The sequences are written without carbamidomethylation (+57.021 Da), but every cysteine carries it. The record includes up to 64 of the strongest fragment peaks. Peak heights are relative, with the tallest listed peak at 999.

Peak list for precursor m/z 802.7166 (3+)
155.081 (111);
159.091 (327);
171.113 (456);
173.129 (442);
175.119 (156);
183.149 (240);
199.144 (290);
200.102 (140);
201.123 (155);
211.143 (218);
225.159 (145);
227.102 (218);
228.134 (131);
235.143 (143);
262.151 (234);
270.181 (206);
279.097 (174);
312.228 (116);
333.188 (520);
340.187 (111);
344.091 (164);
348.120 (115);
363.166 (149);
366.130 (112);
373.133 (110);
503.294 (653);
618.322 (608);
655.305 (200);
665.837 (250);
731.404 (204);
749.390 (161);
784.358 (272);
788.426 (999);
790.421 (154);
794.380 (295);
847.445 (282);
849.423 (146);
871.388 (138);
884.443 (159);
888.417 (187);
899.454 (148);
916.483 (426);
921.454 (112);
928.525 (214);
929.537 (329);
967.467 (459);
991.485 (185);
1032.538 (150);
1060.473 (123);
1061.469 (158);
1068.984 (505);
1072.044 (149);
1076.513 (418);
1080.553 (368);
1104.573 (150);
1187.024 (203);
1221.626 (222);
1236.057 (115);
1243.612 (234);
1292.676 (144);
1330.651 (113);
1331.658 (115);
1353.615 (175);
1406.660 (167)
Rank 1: GLVPLAGSNDESW(kyn)CQGLDGLASR
Assignment confidence: 0.85
Formula: C100H160N30O37S
Calculated mass: 2405.1281 Da
Precursor error: -0.1 ppm
Backbone bonds with an ion: 12 of 22
Precursor neutral mass: 2405.128 Da
Stretches of unproven order: G1-L2, P4-E11, S12-W13, G19-L20
Ions assigned:
175.119  y1
262.151  y2
333.188  y3
503.294  y5
618.322  y6
731.404  y7
788.426  y8
916.483  y9
1076.513  y10
1353.615  y12
1068.984  y20++
171.113  b2
270.181  b3
899.454  y9-NH3
1060.473  y20-NH3++
183.149  internal-PL-CO
211.143  internal-PL
159.091  immonium W

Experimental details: Sample source (organism): Nicotiana benthamiana. Digestion: trypsin. Instrument = Q Exactive; fragmentation = HCD.